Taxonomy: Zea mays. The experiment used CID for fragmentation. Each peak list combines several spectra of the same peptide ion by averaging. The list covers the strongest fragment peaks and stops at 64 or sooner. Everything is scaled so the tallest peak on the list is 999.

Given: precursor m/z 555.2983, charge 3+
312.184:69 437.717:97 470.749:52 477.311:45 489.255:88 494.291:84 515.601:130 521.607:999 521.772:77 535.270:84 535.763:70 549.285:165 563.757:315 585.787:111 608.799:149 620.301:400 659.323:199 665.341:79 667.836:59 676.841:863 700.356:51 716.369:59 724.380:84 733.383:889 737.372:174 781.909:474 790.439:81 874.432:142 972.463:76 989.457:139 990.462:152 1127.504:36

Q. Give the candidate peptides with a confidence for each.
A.
1) TPILLHDHNEFLSK	firm, 99%

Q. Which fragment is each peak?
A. 312.18 [b3]; 437.72 [y7^2]; 477.31 [int ILLH]; 489.26 [y12^3]; 494.29 [y4]; 521.61 [y13^3]; 549.29 [precursor-H2O^3]; 563.76 [y9^2]; 585.79 [b10^2]; 620.30 [y10^2]; 659.32 [b11^2]; 667.84 [y11-H2O^2]; 676.84 [y11^2]; 724.38 [y12-H2O^2]; 733.38 [y12^2]; 737.37 [y6]; 781.91 [y13^2]; 790.44 [b7]; 874.43 [y7]; 989.46 [y8]; 990.46 [y8 iso1]